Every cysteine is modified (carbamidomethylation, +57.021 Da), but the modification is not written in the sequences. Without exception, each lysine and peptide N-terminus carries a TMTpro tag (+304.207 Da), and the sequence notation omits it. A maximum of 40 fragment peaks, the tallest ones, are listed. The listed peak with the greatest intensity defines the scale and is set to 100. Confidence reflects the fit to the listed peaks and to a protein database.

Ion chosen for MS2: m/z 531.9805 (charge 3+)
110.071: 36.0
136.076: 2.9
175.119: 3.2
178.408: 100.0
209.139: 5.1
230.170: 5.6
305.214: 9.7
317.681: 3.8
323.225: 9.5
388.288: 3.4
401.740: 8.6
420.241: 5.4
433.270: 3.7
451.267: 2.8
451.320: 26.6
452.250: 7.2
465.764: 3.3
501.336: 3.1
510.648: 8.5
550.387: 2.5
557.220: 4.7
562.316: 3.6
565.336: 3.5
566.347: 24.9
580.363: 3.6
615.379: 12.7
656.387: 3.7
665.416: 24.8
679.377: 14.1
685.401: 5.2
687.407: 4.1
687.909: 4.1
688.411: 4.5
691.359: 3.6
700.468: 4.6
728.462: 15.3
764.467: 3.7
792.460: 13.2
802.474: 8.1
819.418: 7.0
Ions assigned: imm(H) = 110.071, tag ion = 305.214, y4^2 = 401.740, y1 = 451.320, b1 = 452.250, b2-64 = 501.336, precursor-64^3 = 510.648, b2 = 565.336, y2 = 566.347, b3-64 = 615.379, y3 = 665.416, b3 = 679.377, b4-64 = 728.462, a4 = 764.467, b4 = 792.460, y4 = 802.474
Best match: M[Oxidation]LNIHVDK
Chance of being right: 0.99
Other possibilities: nothing close
Modifications: oxidation on M1
Monoisotopic mass: 1592.9205 Da
Intensity explained: 52%
Bonds covered: 7 of 7
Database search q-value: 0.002
Taxon: Homo sapiens
Neutral mass: 1592.920 Da

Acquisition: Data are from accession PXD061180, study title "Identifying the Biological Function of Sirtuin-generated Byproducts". The sample is from Homo sapiens. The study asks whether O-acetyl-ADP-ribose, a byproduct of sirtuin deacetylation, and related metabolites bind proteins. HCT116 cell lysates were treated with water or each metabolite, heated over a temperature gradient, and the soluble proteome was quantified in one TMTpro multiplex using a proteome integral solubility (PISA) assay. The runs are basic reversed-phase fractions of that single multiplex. Conditions of this sample: strain: HCT116; material: cell lysate; extract: soluble fraction after 48-58 °C heat gradient; multiplexed treatments: water control, O-acetyl-ADP-ribose, ADP-ribose, nicotinamide, NAD, AMP (1 mM each). The digestion used trypsin. Spectra were acquired by HCD fragmentation; the instrument was Orbitrap Fusion Lumos.